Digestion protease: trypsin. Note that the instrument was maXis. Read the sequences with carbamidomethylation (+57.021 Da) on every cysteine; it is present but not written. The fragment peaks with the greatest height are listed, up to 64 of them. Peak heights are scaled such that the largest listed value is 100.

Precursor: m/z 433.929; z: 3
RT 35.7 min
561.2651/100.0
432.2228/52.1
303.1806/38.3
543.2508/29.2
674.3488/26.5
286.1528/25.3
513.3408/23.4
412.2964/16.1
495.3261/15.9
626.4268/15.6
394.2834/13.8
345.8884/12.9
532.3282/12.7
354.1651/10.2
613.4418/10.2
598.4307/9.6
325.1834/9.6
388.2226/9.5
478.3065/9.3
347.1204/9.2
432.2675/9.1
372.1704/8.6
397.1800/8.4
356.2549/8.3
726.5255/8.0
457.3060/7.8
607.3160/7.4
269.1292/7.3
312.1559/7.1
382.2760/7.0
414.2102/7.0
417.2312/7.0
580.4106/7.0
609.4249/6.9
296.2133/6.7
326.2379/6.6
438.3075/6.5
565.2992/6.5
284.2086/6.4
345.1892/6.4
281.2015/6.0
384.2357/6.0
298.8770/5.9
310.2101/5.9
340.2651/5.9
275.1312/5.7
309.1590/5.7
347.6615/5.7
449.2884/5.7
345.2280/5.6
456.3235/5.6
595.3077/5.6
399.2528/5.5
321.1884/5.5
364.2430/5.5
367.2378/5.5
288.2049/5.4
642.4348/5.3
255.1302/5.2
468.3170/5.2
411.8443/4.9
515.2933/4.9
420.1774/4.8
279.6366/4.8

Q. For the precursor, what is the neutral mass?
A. 1298.765 Da, which is the difference m/z − 1.00728 multiplied by 3.

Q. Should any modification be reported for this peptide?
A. No, none.

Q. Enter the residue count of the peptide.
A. Peptide length = 11 residues.

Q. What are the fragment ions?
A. 281.2015 [b3-H2O] | 286.1528 [y2-NH3] | 303.1806 [y2] | 394.2834 [b4-H2O] | 412.2964 [b4] | 414.2102 [y3-H2O] | 432.2228 [y3] | 456.3235 [int IKLT] | 495.3261 [b5-H2O] | 513.3408 [b5] | 543.2508 [y4-H2O] | 561.2651 [y4] | 598.4307 [a6] | 626.4268 [b6] | 674.3488 [y5]

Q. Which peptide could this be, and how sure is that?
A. GIKLTIIEEQR
Conf.: secure, 99%

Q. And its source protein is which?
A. 40S ribosomal protein S4 (F2DIR3), residues 243 to 253.

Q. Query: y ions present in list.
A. y2, y3, y4 and y5.